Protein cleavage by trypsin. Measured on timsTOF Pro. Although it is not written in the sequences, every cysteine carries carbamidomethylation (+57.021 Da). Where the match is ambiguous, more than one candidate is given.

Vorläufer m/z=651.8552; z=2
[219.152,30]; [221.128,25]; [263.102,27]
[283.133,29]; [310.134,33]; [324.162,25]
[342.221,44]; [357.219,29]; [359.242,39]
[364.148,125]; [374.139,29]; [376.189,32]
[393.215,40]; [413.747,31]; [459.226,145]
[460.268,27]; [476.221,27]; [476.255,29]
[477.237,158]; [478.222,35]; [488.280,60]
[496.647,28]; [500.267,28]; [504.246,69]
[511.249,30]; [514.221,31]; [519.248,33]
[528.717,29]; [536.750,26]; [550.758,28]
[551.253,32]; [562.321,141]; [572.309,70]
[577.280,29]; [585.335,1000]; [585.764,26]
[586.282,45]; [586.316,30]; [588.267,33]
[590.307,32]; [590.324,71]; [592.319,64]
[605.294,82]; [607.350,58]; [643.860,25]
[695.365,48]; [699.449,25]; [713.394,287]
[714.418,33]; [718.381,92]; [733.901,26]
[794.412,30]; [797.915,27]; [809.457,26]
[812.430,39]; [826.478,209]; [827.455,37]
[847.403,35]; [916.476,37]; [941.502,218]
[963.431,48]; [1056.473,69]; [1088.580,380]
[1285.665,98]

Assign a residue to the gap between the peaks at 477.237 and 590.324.
Taking the difference yields 113.087, in agreement with leucine or isoleucine (L/I), residue mass 113.084.

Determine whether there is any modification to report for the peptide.
No reportable modification.

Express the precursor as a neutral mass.
Neutral mass: 1301.696 Da; formula: (m/z − 1.00728) × 2.

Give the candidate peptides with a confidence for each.
1. LTFDLQPEIAR [99%]

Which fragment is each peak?
y3	359.24
y4	488.28
y5	585.34
y6	713.39
y7	826.48
y7(2+)	413.75
y8	941.50
y9	1088.58
b4	477.24
b5	590.32
b6	718.38
y7-17	809.46
y10-18(2+)	586.32
b4-18	459.23
b5-18	572.31
int(FD)	263.10
int(FDL)	376.19
int(FDLQ)	504.25